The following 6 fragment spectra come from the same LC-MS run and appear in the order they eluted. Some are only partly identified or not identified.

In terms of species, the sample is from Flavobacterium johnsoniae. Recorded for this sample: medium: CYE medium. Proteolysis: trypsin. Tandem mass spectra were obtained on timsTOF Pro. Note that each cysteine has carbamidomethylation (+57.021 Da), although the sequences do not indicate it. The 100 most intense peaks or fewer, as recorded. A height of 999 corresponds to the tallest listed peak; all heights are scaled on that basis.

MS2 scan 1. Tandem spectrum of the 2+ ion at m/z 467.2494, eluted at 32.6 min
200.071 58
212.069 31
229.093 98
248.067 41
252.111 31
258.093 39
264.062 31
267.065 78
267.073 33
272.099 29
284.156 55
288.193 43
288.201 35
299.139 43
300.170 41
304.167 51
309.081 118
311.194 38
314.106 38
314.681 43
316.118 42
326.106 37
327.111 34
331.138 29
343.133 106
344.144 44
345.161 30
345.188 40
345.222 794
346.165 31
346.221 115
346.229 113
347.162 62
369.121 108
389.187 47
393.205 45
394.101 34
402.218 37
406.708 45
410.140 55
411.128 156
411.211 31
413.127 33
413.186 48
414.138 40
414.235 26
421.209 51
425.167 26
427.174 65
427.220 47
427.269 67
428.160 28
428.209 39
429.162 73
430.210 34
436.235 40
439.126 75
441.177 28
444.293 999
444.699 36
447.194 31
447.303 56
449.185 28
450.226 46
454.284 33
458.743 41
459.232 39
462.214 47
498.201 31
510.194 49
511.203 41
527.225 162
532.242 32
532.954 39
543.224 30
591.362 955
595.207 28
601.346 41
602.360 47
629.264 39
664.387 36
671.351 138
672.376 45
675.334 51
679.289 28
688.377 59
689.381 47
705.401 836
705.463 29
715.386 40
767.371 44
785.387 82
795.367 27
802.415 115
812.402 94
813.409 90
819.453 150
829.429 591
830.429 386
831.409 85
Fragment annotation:
- y2 +LR, 288.201
- y3 +G, 345.222
- y4 +V, 444.293
- y5 +F, 591.362
- y6 +N, 705.401
- y7 +N, 819.453
- b2 +NN, 229.093
- b3 +N, 343.133
- y4-17, 427.269
- y6-17, 688.377
- y7-17, 802.415
- b2-17, 212.069
- b3-17, 326.106
- b6-17, 629.264
- p-17^2, 458.743
- internal-FVG, 304.167
- y3 iso1, 346.229
- y6-17 iso1, 689.381
Putative peptide: NNNFVGLR (0.99)
Chemical formula: C40H64N14O12 | Calculated mass: 932.4828 Da

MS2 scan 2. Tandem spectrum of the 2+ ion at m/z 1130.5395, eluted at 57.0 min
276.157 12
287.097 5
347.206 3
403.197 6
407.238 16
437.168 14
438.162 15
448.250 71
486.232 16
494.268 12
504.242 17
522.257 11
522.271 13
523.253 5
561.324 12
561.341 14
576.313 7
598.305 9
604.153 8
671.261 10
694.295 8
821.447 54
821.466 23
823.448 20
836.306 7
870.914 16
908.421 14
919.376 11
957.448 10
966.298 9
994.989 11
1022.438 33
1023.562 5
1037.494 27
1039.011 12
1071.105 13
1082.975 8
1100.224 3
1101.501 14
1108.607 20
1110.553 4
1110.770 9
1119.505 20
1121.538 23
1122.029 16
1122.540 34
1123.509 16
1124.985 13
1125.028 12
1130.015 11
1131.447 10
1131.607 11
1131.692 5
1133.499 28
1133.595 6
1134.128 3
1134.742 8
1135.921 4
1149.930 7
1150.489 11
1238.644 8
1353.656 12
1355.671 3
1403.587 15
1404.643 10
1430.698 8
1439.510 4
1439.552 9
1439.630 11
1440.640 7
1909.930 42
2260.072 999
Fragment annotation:
- y3 +ATR, 347.206
- y4 +T, 448.250
- y5 +I, 561.341
- y7 +PY, 821.447
- y9 +TT, 1023.562
- y10 +S, 1110.553
- y11 +Q, 1238.644
- y12 +D, 1353.656
- b5, 522.257
- b7 +N(deam)G, 694.295
- b10 +NVD, 1022.438
- b11 +Q, 1150.489
- b14 +STT, 1439.630
- b5-18, 504.242
- p-18^2, 1121.538
- p, 2260.072
- b14 iso1, 1440.640
Putative peptide: STYGIN(deam)GNVDQSTTPYITATR (0.70); alternatively STYGINGN(deam)VDQSTTPYITATR (0.15)
Source protein: SusC-like TonB-dependent receptor (Fjoh_3802, A5FDB2) | Residues: 830-850 | Protein's organism: Flavobacterium johnsoniae

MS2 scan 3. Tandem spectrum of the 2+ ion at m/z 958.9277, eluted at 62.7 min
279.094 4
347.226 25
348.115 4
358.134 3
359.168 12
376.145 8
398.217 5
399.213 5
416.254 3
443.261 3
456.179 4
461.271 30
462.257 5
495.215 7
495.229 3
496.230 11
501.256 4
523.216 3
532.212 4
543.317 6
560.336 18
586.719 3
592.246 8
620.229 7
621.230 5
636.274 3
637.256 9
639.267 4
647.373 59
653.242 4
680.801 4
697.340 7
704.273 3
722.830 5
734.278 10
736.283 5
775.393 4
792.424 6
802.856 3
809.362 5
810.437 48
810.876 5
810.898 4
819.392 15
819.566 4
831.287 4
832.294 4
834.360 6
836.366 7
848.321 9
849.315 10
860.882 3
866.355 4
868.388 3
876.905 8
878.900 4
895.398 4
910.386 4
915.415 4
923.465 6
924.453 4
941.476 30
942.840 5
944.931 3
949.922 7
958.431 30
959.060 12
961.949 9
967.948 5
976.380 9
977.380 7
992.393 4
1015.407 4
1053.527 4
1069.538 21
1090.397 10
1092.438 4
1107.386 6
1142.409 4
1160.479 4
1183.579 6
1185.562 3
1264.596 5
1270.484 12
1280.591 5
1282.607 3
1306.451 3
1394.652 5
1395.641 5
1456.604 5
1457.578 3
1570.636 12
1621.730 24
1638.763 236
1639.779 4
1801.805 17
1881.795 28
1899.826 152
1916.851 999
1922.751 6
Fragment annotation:
- y3 +SIK, 347.226
- y4 +N, 461.271
- y5 +V, 560.336
- y6 +S, 647.373
- y7 +Y, 810.437
- y8 +M, 941.476
- y9 +Q, 1069.538
- y10 +N, 1183.579
- y11 +N(-nh3), 1280.591
- y14 +PFN, 1638.763
- b4, 523.216
- b5 +N, 637.256
- b6 +N(-nh3), 734.278
- b7 +N, 848.321
- b8 +Q, 976.380
- b10 +MY, 1270.484
- b13 +SVN, 1570.636
- y4-18, 443.261
- y5-17, 543.317
- y7-18, 792.424
- y8-18, 923.465
- y8-17, 924.453
- y14-17, 1621.730
- y14-18^2, 810.876
- y15-18^2, 868.388
- b5-17, 620.229
- b7-17, 831.287
- b9-17, 1090.397
- p-18^2, 949.922
- p, 1916.851
- b5-17 iso1, 621.230
- b7-17 iso1, 832.294
- b8 iso1, 977.380
- y14 iso1, 1639.779
Putative peptide: YDPFNN(-nh3)NQMYSVNSIK (0.25); alternatively YDPFN(-nh3)NNQMYSVNSIK (0.25); alternatively YDPFNNN(-nh3)QMYSVNSIK (0.20)

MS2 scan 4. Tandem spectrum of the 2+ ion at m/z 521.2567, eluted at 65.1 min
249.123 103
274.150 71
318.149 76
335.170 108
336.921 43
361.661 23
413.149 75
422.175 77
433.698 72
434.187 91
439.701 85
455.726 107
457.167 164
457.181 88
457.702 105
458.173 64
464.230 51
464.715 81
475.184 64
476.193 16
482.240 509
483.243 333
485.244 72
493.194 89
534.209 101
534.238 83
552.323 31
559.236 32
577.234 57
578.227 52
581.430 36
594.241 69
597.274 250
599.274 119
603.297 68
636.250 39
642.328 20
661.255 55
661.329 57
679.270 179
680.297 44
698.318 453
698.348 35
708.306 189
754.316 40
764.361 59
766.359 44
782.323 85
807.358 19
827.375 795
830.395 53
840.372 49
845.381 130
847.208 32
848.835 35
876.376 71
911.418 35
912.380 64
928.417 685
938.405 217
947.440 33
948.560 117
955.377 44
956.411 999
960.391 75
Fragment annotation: no assignments
Putative peptide: not identified

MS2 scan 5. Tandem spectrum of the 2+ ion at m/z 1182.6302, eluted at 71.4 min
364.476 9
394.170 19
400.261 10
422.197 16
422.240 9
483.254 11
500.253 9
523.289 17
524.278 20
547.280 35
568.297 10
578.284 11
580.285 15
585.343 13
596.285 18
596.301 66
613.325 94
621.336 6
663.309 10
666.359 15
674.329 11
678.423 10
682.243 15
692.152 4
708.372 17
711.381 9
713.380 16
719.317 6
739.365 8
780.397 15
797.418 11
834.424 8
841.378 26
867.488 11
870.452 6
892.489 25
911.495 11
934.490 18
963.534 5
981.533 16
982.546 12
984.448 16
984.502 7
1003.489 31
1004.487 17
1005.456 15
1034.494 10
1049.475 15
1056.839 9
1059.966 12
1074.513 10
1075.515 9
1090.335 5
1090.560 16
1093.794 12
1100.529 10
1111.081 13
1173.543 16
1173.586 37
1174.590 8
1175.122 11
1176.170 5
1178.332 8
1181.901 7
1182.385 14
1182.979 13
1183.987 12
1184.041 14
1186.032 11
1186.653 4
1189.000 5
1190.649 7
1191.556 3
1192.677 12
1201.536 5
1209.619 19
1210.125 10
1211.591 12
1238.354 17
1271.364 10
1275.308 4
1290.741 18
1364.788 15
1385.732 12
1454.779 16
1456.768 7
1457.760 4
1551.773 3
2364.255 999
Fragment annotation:
- y5, 547.280
- y7 +GN(deam), 719.317
- y10 +GNL, 1003.489
- y11 +A, 1074.513
- y12 +V, 1173.586
- y15 +API, 1454.779
- y22^2, 1090.560
- b6, 613.325
- b8 +PS, 797.418
- b10 +IA, 981.533
- b13 +PIV, 1290.741
- y12-18^2, 578.284
- b6-17, 596.301
- b8-17, 780.397
- b9-18, 892.489
- b10-18, 963.534
- p, 2364.255
- y10 iso1, 1004.487
- y11 iso1, 1075.515
- y12 iso1, 1174.590
Putative peptide: LASLNNPSIAPIVAGNLGN(deam)GQNTK (0.75); alternatively LASLNNPSIAPIVAGN(deam)LGNGQNTK (0.10)
Source protein: SusC-like TonB-dependent receptor (Fjoh_3525, A5FE36) | Residues: 761-784 | Protein's organism: Flavobacterium johnsoniae

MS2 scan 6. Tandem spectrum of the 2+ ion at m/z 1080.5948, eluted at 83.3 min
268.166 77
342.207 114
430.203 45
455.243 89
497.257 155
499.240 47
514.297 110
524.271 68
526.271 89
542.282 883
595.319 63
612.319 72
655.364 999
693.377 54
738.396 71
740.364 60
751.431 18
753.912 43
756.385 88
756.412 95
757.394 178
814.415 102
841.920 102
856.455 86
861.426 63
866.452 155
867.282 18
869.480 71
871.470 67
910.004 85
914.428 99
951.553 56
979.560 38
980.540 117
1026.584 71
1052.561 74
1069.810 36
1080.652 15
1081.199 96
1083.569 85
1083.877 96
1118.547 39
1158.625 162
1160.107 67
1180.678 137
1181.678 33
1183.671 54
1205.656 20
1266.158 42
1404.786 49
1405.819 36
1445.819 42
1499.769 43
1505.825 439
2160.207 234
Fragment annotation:
- y7, 756.412
- y8 +L, 869.480
- y11 +PIT, 1180.678
- y14 +PN(deam)L, 1505.825
- y17^2 +EAI, 910.004
- b3 +DLI, 342.207
- b5 +EA, 542.282
- b6 +I, 655.364
- b9 +PN(deam)L, 980.540
- b13, 1404.786
- y7-18, 738.396
- b5-18, 524.271
- p, 2160.207
- y11 iso1, 1181.678
Putative peptide: DLIEAIPN(deam)LPITLPANELGR (0.65)